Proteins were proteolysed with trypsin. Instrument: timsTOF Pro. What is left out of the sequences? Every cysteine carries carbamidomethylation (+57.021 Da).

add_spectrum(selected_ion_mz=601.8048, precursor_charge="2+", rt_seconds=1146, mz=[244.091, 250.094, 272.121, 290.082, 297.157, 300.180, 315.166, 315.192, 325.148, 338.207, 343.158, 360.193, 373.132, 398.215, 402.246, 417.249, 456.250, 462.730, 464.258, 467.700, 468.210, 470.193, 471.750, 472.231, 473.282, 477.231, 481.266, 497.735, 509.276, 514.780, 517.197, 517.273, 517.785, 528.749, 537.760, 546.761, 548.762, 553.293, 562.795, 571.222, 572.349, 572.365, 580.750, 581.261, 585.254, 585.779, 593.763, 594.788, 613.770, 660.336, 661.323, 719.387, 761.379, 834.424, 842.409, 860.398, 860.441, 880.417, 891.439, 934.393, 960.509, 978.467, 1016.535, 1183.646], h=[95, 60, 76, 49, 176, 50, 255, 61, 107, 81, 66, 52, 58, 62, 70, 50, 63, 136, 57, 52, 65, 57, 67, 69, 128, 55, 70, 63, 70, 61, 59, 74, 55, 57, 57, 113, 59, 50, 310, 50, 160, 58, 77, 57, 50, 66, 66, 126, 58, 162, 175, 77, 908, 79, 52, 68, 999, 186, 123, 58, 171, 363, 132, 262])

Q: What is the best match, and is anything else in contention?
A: ADGVVTQDEIR, 0.99

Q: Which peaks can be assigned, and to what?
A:
244.091,b3
315.166,a4
325.148,b4-H2O
343.158,b4
417.249,y3
471.750,y8-NH3²⁺
660.336,y5
761.379,y6
860.441,y7
1016.535,y9

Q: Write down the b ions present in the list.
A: b3 and b4.